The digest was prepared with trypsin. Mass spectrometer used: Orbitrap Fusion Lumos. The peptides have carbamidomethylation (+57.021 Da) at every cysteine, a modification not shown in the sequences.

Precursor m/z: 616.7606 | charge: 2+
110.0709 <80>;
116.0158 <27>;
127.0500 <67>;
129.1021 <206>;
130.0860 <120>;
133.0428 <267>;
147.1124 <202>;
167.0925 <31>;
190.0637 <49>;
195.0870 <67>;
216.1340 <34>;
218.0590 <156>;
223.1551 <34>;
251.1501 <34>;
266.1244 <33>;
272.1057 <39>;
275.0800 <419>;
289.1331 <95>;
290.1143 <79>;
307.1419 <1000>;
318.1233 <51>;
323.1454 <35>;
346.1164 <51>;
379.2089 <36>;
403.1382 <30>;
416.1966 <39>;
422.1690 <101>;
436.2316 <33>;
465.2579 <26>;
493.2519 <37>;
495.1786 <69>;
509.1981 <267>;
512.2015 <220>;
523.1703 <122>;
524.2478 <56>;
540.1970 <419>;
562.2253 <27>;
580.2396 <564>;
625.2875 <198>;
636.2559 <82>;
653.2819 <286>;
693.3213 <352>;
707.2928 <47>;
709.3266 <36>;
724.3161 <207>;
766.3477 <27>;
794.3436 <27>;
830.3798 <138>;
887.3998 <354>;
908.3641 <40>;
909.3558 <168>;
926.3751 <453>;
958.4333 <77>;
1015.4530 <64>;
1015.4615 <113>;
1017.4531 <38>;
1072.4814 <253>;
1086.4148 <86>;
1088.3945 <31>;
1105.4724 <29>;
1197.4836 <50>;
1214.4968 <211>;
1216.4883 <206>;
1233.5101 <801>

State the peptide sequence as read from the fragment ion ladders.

Precursor record: m/z 616.7606 | charge 2+ | neutral mass 1231.507 Da.

Reading the y ions from the C-terminus, with water plus a proton (19.018) as the start:
y1 147.1124: +128.0946 = K
y2 307.1419: +160.0295 = C(+57.02)
y3 422.1690: +115.0271 = D
y4 509.1981: +87.0291 = S
y5 580.2396: +71.0415 = A
y6 693.3213: +113.0817 = L/I
y7 830.3798: +137.0585 = H
y8 887.3998: +57.0200 = G
y9 958.4333: +71.0335 = A
y10 1015.4615: +57.0282 = G
y11 1072.4814: +57.0199 = G
Last y ion to whole peptide (MH+): 160.03 = C(+57.02)

Reading the b ions from the N-terminus, with a proton (1.007) as the start:
b2 218.0590: +217.0517 = a gap, perhaps C(+57.02) + G
b3 275.0800: +57.0210 = G
b4 346.1164: +71.0364 = A
b5 403.1382: +57.0218 = G
b6 540.1970: +137.0588 = H
b7 653.2819: +113.0849 = L/I
b8 724.3161: +71.0342 = A
b10 926.3751: +202.0590 = a gap, perhaps A + M, or D + S
b11 1086.4148: +160.0397 = C(+57.02)
Interval from the last b ion to the full peptide (MH+ less H2O): 128.09 = K

The peptide that matches is CGGAGHIASDCK, with a calculated mass of 1231.507 Da. Caveat: nothing in these steps tells L from I.

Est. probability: 99%
Marked peaks: {"y2": 307.1419, "y5": 580.2396, "b10": 926.3751, "b6": 540.1970, "b3": 275.0800, "y8": 887.3998, "y6": 693.3213, "b7": 653.2819, "y4": 509.1981, "a1": 133.0428, "y11": 1072.4814, "a6": 512.2015, "b8": 724.3161, "y1-H2O": 129.1021, "y1": 147.1124, "a7": 625.2875, "b2": 218.0590, "y7": 830.3798, "y1-NH3": 130.0860, "y10": 1015.4615, "y3": 422.1690, "y2-H2O": 289.1331, "b11": 1086.4148, "imm. H": 110.0709, "y2-NH3": 290.1143, "y9": 958.4333, "internal GH": 195.0870, "b4": 346.1164, "a4": 318.1233, "a2": 190.0637, "b10-H2O": 908.3641, "internal AGHI": 379.2089, "internal GAGH": 323.1454, "internal HI-CO": 223.1551, "internal HI": 251.1501, "internal AGH": 266.1244, "internal GH-CO": 167.0925, "b5": 403.1382, "y5-H2O": 562.2253}